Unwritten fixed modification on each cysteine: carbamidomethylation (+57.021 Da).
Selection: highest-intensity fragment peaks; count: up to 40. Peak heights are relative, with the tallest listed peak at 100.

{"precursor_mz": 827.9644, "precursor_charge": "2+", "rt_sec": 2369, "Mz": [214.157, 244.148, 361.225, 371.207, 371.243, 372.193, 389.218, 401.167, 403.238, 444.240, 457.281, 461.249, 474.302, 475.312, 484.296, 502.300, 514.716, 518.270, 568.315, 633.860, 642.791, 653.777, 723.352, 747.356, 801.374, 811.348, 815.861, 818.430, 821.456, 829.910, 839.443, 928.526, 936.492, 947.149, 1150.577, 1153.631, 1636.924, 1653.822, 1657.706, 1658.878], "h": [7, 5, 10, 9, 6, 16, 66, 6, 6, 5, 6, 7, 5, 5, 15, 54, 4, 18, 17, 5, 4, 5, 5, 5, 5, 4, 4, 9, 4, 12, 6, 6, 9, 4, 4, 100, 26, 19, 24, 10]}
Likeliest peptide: QIFIPQTPLVGSAQR (prob. 90%)
Modified residues: none | Theoretical neutral mass: 1653.9202 Da | Mass error: -3.6 ppm | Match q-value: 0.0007 | Neutral mass: 1653.914 Da | Residues the ladder does not order: Q1-F3, P5-Q6, T7-V10, S12-R15
Assigned peaks: 461.249 -> y4, 518.270 -> y5, 928.526 -> y9, 1153.631 -> y11, 633.860 -> y12++, 389.218 -> b3, 502.300 -> b4, 568.315 -> y11-H2O++, 371.207 -> b3-H2O, 372.193 -> b3-NH3, 484.296 -> b4-H2O, 214.157 -> a2, 361.225 -> a3

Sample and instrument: This sample is of Caulobacter vibrioides NA1000 origin. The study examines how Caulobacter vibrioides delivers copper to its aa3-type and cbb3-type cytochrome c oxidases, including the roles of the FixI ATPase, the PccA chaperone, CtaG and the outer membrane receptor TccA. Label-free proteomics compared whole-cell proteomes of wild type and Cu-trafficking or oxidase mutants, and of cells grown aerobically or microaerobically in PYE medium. The enzyme used for digestion was trypsin. The experiment used timsTOF Pro as its mass spectrometer.